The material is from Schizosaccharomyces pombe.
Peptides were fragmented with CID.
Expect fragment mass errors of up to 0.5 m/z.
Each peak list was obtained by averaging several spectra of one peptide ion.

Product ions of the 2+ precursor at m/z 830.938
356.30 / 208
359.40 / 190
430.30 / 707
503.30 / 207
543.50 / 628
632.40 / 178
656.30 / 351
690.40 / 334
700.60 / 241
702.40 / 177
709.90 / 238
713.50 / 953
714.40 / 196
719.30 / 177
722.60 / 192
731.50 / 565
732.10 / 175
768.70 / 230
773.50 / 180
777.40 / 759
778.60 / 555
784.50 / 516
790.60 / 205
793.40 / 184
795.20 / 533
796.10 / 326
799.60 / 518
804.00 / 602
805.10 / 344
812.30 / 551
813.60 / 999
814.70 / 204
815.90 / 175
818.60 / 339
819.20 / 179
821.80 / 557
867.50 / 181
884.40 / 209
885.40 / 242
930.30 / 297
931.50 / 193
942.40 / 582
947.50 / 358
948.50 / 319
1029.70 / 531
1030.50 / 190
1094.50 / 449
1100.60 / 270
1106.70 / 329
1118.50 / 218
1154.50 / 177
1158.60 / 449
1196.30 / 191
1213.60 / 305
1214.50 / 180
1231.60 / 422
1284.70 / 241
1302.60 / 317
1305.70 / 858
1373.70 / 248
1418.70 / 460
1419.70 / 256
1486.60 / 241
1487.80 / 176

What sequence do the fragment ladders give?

Precursor m/z 830.938, charge 2+, neutral mass 1659.861 Da.

y ladder, read from the C-terminal end, beginning with water plus a proton (19.018):
y ion 359.40: +340.38 = unidentified residues
y ion 430.30: +70.90 = A
y ion 543.50: +113.20 = L/I
y ion 656.30: +112.80 = L/I
y ion 713.50: +57.20 = G
y ion 784.50: +71.00 = A
y ion 942.40: +157.90 = a mass that would fit A + S, or G + T
y ion 1029.70: +87.30 = S
y ion 1158.60: +128.90 = E
y ion 1305.70: +147.10 = tentatively F, or M(+15.99)
y ion 1418.70: +113.00 = L/I
Beyond the last y ion, up to the whole peptide (MH+): 242.17 = a mass that would fit E + L/I, or K/Q + N

Starting from a proton (1.007), the b series reads from the N-terminus:
b ion 356.30: +355.29 = unidentified residues
b ion 503.30: +147.00 = tentatively F, or M(+15.99)
b ion 632.40: +129.10 = E
b ion 719.30: +86.90 = S
b ion 1118.50: +399.20 = unidentified residues
b ion 1231.60: +113.10 = L/I
b ion 1302.60: +71.00 = A
b ion 1373.70: +71.10 = A
Beyond the last b ion, up to the whole peptide (MH+, less water): 269.16 = a mass that would fit L/I + R

From these steps alone: (242.17 Da)L(147.00 Da)ES(157.90 Da)AGLLAA(269.16 Da). Mass does not tell L from I, so L stands for either.

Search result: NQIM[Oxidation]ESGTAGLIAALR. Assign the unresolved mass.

NQ accounts for the 242.17 gap (calc. 242.102).
M[Oxidation] accounts for the 147.00 gap (calc. 147.035).
GT accounts for the 157.90 gap (calc. 158.069).
LR accounts for the 269.16 gap (calc. 269.185).
Total: 1659.861 Da calculated, 1659.861 Da from the precursor.

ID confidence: 99%
Matched peaks: 356.30 -> b3 | 359.40 -> y3 | 430.30 -> y4 | 503.30 -> b4 | 543.50 -> y5 | 632.40 -> b5 | 656.30 -> y6 | 702.40 -> b6-17 | 709.90 -> y14^2 | 713.50 -> y7 | 714.40 -> y7+i | 719.30 -> b6 | 784.50 -> y8 | 821.80 -> parent-18^2 | 867.50 -> y9-18 | 930.30 -> b9-18 | 942.40 -> y10 | 1029.70 -> y11 | 1030.50 -> y11+i | 1100.60 -> b11-18 | 1118.50 -> b11 | 1158.60 -> y12 | 1213.60 -> b12-18 | 1214.50 -> b12-18+i | 1231.60 -> b12 | 1284.70 -> b13-18 | 1302.60 -> b13 | 1305.70 -> y13 | 1373.70 -> b14 | 1418.70 -> y14 | 1419.70 -> y14+i